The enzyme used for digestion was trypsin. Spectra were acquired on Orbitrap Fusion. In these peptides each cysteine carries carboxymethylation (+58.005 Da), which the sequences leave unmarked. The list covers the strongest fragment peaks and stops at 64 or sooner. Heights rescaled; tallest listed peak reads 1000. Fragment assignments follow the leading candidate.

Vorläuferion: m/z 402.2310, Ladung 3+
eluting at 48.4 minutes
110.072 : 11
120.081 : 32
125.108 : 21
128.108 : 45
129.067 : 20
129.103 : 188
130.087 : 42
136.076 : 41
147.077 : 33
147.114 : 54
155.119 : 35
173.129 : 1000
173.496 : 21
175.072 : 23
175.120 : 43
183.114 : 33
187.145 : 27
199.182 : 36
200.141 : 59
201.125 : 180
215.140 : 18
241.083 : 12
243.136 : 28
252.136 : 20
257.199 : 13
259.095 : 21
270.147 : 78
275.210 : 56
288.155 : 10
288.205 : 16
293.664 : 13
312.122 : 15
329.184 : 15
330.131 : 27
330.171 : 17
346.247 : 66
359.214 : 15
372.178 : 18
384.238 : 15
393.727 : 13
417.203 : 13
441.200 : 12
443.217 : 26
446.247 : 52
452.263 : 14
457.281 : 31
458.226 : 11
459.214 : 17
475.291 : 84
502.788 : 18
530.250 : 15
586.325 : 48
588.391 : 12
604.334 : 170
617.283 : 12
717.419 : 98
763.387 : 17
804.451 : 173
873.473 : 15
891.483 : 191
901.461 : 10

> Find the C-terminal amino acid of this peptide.
Lysine, written K.

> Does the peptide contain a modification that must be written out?
Negative.

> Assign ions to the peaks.
- y1, 147.114
- y2, 275.210
- y3, 346.247
- y4, 475.291
- y5, 604.334
- y6, 717.419
- y6^2, 359.214
- y7, 804.451
- y8, 891.483
- y8^2, 446.247
- y9^2, 502.788
- b2, 201.125
- y1-18, 129.103
- y1-17, 130.087
- y2-18, 257.199
- y4-18, 457.281
- y5-18, 586.325
- y5-18^2, 293.664
- y7-18^2, 393.727
- y8-18, 873.473
- b2-18, 183.114
- a2, 173.129
- int(SS-28), 147.077
- int(SS), 175.072
- int(AK), 200.141
- int(LE-28), 215.140
- int(EE-18), 241.083
- int(LE), 243.136
- int(EE), 259.095
- int(EEA-18), 312.122
- int(EAK), 329.184
- int(EEA), 330.131
- int(LEE), 372.178
- int(SSLE), 417.203
- int(LEEA), 443.217
- int(EEAK), 458.226
- int(SLEE), 459.214

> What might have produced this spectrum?
SLLSSLEEAKK
Match probability: 99%

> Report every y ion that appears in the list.
y1, y2, y3, y4, y5, y6, y7, y8 and y9.